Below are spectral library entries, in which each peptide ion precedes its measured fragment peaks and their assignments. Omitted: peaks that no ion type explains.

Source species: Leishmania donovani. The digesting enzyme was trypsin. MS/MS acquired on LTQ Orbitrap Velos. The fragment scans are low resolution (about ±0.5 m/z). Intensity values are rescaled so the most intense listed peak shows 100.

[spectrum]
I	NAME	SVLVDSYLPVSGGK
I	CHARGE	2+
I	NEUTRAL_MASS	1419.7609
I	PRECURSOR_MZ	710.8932
# M/Z,norm. int. %,ion
261.25,5,y3
300.13,34,b3
348.22,12,y4
371.36,5,a4
399.33,12,b4
514.40,5,b5
544.32,100,y6
545.41,11,y6 iso1
601.43,12,b6
657.41,73,y7
746.46,13,b7-H2O
764.46,19,b7
820.51,38,y8
821.49,5,y8 iso1
877.54,23,b8
907.50,34,y9
1004.57,12,y10-H2O
1022.52,91,y10
1073.73,9,b10
1103.60,6,y11-H2O
1121.66,34,y11
1160.70,5,b11
1234.81,8,y12
Probability: 99%

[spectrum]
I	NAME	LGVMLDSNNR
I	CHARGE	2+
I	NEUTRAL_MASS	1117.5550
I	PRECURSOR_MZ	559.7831
# M/Z,norm. int. %,ion
171.03,5,b2
270.20,21,b3
373.23,13,a4
383.14,75,b4-H2O
401.16,32,b4
403.23,9,y3
486.33,17,a5
490.24,32,y4
514.20,28,b5
588.19,4,y5-NH3
601.34,5,a6
605.21,100,y5
629.28,6,b6
718.36,90,y6
832.45,5,y7-NH3
849.41,52,y7
1005.52,8,y9
Probability: 90%
Other candidates: EEGIGANGLMK 5%

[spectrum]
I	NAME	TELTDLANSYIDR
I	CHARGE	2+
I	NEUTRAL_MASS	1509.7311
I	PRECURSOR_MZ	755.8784
# M/Z,norm. int. %,ion
231.03,14,b2
290.06,15,y2
403.23,23,y3
417.22,11,a4
542.20,21,b5-H2O
560.25,21,b5
566.36,20,y4
653.27,29,y5
655.30,22,b6-H2O
673.45,21,b6
705.40,13,y12^2
716.41,16,a7
767.34,86,y6
838.42,100,y7
858.42,9,b8
927.36,12,b9-H2O
945.38,17,b9
951.48,34,y8
1049.48,16,y9-NH3
1066.55,55,y9
1167.67,43,y10
1203.51,8,b11-H2O
1221.56,11,b11
1280.61,28,y11
Probability: 99%

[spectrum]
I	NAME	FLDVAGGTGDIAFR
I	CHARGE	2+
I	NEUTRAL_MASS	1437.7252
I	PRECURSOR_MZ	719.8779
# M/Z,norm. int. %,ion
233.16,8,a2
261.20,9,b2
322.22,3,y2
376.12,30,b3
393.18,9,y3
447.29,15,a4 or y9^2
475.25,10,b4
506.31,7,y4
518.36,11,a5
528.35,4,b5-H2O
546.23,19,b5
603.41,9,b6 or y5-H2O
621.39,4,y5
678.41,25,y6
743.39,6,b8-H2O
779.48,16,y7
836.49,26,y8
875.48,14,y9-H2O
893.43,100,y9
933.55,5,b10
946.52,8,y10-H2O
964.52,63,y10
1028.51,7,b11-H2O
1063.66,10,y11
1117.60,4,b12
1178.64,18,y12
1264.61,4,b13
Probability: 99%

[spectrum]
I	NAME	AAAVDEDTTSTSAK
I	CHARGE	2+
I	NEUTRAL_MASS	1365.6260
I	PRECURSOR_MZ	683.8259
# M/Z,norm. int. %,ion
285.17,20,a4
406.27,17,y4
428.32,35,b5
493.49,17,y5
654.40,16,b7-H2O
810.46,24,y8
856.49,30,b9-H2O
939.41,42,y9
1054.55,100,y10
1153.52,22,y11
Probability: 99%